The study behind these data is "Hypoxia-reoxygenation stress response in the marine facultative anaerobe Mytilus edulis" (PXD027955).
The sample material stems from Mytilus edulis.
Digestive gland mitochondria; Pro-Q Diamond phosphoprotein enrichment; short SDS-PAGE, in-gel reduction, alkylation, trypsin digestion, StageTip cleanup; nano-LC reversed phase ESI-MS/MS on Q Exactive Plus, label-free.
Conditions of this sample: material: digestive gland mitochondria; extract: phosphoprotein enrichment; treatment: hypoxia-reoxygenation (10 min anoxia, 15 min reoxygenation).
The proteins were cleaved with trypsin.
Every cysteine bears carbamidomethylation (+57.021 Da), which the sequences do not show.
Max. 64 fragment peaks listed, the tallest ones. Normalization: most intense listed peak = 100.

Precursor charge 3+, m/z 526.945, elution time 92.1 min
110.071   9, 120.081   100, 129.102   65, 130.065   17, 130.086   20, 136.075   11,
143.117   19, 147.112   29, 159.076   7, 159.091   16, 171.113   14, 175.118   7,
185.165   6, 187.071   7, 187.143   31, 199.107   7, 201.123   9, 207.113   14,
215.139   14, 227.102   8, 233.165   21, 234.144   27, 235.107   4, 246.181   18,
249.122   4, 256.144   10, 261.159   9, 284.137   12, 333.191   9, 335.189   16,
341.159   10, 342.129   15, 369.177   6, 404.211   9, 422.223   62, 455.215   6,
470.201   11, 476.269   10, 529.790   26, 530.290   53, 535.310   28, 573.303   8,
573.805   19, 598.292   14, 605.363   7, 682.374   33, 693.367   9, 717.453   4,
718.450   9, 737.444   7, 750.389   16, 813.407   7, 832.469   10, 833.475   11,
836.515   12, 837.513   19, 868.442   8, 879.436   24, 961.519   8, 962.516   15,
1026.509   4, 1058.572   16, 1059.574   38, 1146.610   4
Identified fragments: 120.081 Imm-F, 129.102 y1-H2O, 130.086 y1-NH3, 147.112 y1, 159.076 a2, 159.091 Imm-W, 187.071 b2, 234.144 y2, 335.189 y3, 341.159 int(PWG), 404.211 y4-H2O, 422.223 y4, 470.201 int(PWGE), 535.310 y5, 682.374 y6, 693.367 b6-H2O, 750.389 b7-H2O, 868.442 y8, 879.436 b8-H2O, 1026.509 b9-H2O
Match: EGIKPWGEFISTSK
Assignment confidence: very strong
Other possibilities: n/a
Calculated mass: 1577.8090 Da; Backbone bonds with an ion: 8 of 13; From protein: PRA1 family protein (MEDL_50284, A0A8S3U5E6); Protein's organism: Mytilus edulis; Observed mass: 1577.813 Da